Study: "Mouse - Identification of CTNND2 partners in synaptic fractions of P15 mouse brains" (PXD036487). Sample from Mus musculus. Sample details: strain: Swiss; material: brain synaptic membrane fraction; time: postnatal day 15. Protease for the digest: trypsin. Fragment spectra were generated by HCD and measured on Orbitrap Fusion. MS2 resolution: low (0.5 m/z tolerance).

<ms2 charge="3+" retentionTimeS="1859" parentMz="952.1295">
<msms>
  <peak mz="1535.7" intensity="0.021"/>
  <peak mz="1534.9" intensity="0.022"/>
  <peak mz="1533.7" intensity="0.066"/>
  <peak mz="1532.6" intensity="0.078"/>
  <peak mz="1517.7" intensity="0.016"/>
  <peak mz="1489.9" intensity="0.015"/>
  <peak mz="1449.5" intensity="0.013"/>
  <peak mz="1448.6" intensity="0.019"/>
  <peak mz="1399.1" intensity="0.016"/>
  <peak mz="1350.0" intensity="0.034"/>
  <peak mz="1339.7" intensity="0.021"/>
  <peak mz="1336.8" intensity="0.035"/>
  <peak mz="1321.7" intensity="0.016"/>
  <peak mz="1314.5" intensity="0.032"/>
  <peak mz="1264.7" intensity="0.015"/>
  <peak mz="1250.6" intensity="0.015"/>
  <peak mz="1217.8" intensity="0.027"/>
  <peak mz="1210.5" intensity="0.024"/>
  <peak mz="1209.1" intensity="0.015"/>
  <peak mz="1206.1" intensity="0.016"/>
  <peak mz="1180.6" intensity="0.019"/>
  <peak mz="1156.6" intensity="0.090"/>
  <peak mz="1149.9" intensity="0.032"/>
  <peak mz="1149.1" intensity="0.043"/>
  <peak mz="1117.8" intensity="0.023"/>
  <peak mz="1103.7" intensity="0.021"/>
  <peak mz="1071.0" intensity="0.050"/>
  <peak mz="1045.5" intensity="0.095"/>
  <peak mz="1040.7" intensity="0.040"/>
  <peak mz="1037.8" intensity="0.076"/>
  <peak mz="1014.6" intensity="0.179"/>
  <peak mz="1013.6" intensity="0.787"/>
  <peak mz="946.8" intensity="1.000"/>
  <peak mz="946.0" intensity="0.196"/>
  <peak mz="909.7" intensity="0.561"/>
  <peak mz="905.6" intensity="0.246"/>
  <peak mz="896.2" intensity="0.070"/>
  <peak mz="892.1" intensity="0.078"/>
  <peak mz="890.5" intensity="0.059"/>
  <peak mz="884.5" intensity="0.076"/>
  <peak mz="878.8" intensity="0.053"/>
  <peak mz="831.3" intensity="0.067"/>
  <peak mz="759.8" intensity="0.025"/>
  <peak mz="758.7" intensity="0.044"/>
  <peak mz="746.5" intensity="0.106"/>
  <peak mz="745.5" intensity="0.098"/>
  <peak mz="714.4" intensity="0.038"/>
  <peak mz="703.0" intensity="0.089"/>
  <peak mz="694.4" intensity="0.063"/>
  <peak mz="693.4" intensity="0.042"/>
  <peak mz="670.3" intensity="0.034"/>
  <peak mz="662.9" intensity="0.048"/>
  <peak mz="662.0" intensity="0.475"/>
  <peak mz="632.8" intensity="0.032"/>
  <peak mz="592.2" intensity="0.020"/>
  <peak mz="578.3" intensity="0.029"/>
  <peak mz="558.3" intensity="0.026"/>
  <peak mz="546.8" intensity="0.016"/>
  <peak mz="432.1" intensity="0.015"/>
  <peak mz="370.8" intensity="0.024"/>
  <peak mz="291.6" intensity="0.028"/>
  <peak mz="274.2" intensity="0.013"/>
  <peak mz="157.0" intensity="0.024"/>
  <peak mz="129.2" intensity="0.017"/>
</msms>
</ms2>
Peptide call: RAPTRGTPPWSDGLTTDDSERPQEGK, probability 0.90
Mods: none | Chemical formula: C119H188N38O44 | Calculated mass: 2853.3642 Da | Error: +0.9 ppm | Bond coverage: 8 of 25 | From protein: Rab-like protein 6 (Rabl6, Q5U3K5) | Protein positions: 520-545 | Precursor neutral mass: 2853.367 Da | Stretches of unproven order: A2-R5, G6-T7, P8-D12, G13-L14, T15-D17, D18-E20, P22-K26
Peak identities:
291.6 → b5++
370.8 → b7++
558.3 → y5
662.0 → b12++
714.4 → y6
746.5 → b14++
905.6 → b17++
946.0 → precursor-H2O+++
1045.5 → y9
1071.0 → b20++
1103.7 → b10-NH3
1149.1 → b21++
1350.0 → y25++
1532.6 → y14
1533.7 → y14 isotope